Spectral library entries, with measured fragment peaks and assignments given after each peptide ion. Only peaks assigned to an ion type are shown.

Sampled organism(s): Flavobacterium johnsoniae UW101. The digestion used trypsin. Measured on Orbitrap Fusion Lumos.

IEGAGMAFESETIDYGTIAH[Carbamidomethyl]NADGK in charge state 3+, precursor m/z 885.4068
> 186.087 / 16 = int(NA)
> 189.070 / 15 = int(GM)
> 191.118 / 16 = int(AF-CO)
> 204.134 / 39 = y2
> 215.139 / 84 = a2
> 217.082 / 13 = int(ES)
> 219.113 / 17 = int(AF)
> 243.134 / 58 = b2
> 249.124 / 18 = int(FE-CO)
> 260.106 / 15 = int(AGM)
> 277.118 / 22 = int(FE)
> 300.119 / 13 = int(SET-H2O)
> 300.156 / 51 = b3
> 318.129 / 11 = int(SET)
> 319.162 / 13 = y3
> 364.151 / 15 = int(FES)
> 447.173 / 10 = int(ESET)
> 504.242 / 15 = y5
> 659.810 / 10 = y12++
> 698.325 / 17 = y6
> 766.869 / 13 = y14++
> 769.359 / 34 = y7
> 874.904 / 11 = y16++
> 875.410 / 13 = y16++ M+1
> 882.445 / 19 = y8
> 939.434 / 13 = y17++
> 983.492 / 31 = y9
> 1012.968 / 24 = y18++
> 1040.512 / 76 = y10
> 1048.482 / 16 = y19++
> 1048.986 / 24 = y19++ M+1
> 1185.564 / 16 = y11-H2O
> 1203.575 / 76 = y11
> 1300.601 / 21 = y12-H2O
> 1301.586 / 22 = y12-NH3
> 1318.605 / 100 = y12
> 1431.688 / 32 = y13
> 1532.739 / 32 = y14
> 1748.811 / 22 = y16
> 1877.860 / 10 = y17
Estimated confidence: high